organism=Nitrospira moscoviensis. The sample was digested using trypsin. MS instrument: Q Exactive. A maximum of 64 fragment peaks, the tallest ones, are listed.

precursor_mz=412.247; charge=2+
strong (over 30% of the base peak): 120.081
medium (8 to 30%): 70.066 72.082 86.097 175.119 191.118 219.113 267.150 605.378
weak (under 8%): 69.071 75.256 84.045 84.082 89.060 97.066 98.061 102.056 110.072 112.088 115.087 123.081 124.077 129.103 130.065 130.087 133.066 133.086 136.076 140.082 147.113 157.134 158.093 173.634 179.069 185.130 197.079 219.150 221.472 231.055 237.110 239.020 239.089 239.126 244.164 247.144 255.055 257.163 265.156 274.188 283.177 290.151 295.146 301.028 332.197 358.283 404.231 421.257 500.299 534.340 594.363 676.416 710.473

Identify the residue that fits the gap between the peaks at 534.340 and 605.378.
The distance between the peaks is 71.038, which fits the residue mass of alanine (A), 71.037.

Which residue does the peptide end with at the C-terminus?
Arginine, i.e. R.

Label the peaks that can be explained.
175.119 (y1 +R), 274.188 (y2 +V), 421.257 (y3 +F), 534.340 (y4 +L), 605.378 (y5 +A), 676.416 (y6 +A), 219.113 (b2 +FA), 290.151 (b3 +A), 158.093 (y1-NH3), 257.163 (y2-NH3), 404.231 (y3-NH3), 191.118 (a2), 157.134 (int AL-CO), 185.130 (int AL), 219.150 (int FV-CO), 247.144 (int FV), 332.197 (int ALF), 72.082 (Imm-V), 86.097 (Imm-L/I), 112.088 (Imm-R-NH3), 120.081 (Imm-F)

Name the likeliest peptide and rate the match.
FAALFVR
P(correct): 0.99

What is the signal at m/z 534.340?
m/z 534.340 corresponds to y4, i.e. the last 4 residues (LFVR), charge 1+.

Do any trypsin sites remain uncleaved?
There are none.